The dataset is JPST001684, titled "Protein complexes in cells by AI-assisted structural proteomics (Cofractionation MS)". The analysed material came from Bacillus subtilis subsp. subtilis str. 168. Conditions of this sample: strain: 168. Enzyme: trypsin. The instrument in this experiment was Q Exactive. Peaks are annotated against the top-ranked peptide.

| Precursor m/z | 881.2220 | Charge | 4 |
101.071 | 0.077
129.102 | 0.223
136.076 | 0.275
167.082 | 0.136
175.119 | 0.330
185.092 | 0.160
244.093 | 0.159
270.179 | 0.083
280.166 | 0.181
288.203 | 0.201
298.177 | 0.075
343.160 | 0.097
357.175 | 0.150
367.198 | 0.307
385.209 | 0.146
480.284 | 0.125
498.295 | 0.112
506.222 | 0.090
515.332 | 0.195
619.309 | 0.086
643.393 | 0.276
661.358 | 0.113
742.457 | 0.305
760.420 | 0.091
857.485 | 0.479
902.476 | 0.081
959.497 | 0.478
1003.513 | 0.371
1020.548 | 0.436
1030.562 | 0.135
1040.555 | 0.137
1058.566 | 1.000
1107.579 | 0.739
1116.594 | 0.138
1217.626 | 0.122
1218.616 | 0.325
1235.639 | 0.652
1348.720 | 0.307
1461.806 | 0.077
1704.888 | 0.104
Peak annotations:
101.071,Q immonium
136.076,Y immonium
167.082,int. PS-H2O
175.119,y1
185.092,int. PS
244.093,int. NE
280.166,int. PSI-H2O
288.203,y2
298.177,int. PSI
343.160,int. VNE
357.175,int. NEL
385.209,int. PSIS
498.295,int. PSISI
506.222,int. YVNE
515.332,y4
643.393,y5
661.358,int. PSISIY
742.457,y6
857.485,y7
902.476,b9
959.497,b10
1003.513,y8-NH3
1020.548,y8
1040.555,y17^2
1058.566,b11
1107.579,y9
1217.626,y10-H2O
1218.616,y10-NH3
1235.639,y10
1348.720,y11
1461.806,y12
1704.888,y14
Possible identities:
* KISVQGTGMGVPSISIYVNELIQSYDVQNLIR (0.99)
PTMs: none
Formula: C156H257N41O49S
Calculated monoisotopic mass: 3520.8600 Da
Precursor error: -0.3 ppm
Share of listed intensity explained: 88%
Protein's organism: Bacillus subtilis
Observed mass: 3520.859 Da